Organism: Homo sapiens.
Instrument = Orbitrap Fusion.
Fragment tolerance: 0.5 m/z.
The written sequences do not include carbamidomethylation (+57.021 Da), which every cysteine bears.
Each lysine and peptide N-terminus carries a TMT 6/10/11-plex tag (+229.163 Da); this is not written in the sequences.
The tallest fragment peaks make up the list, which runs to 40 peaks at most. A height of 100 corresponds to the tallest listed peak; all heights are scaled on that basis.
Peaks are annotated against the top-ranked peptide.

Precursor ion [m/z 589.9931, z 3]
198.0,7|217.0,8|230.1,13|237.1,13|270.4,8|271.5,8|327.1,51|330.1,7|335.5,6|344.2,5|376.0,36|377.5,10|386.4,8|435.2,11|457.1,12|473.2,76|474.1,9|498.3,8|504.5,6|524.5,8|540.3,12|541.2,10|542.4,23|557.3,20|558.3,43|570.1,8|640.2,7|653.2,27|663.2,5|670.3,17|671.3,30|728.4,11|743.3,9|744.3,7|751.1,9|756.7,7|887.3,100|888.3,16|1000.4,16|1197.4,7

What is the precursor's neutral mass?
In daltons, 1766.957, from (m/z − 1.00728) × 3.

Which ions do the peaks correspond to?
376.0 -> y1 +K | 473.2 -> y2 +P | 237.1 -> y2++ | 640.2 -> y3 +S(ph) | 344.2 -> b1 +N | 457.1 -> b2 +L | 558.3 -> b3 +T | 671.3 -> b4 +L | 386.4 -> b5++ +T | 887.3 -> b6 +D | 1000.4 -> b7 +L | 271.5 -> y3-H3PO4++ | 670.3 -> y4-H3PO4 | 335.5 -> y4-H3PO4++ | 653.2 -> b4-H2O | 377.5 -> b5-H2O++ | 435.2 -> b6-H2O++ | 1197.4 -> b9-H3PO4 | 540.3 -> y7-H2O++ or b3-H2O | 557.3 -> p-H3PO4+++ | 474.1 -> y2 13C | 888.3 -> b6 13C

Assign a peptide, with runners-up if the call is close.
NLTLTDLQS(ph)PK (99%)

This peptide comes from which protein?
2-Hydroxyacid oxidase 2 (HAO2, Q9NYQ3), residues 176 to 186.

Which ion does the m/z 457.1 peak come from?
The ion b2 accounts for m/z 457.1: the first 2 residues (NL), charge 1+.

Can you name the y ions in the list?
y1, y2 and y3.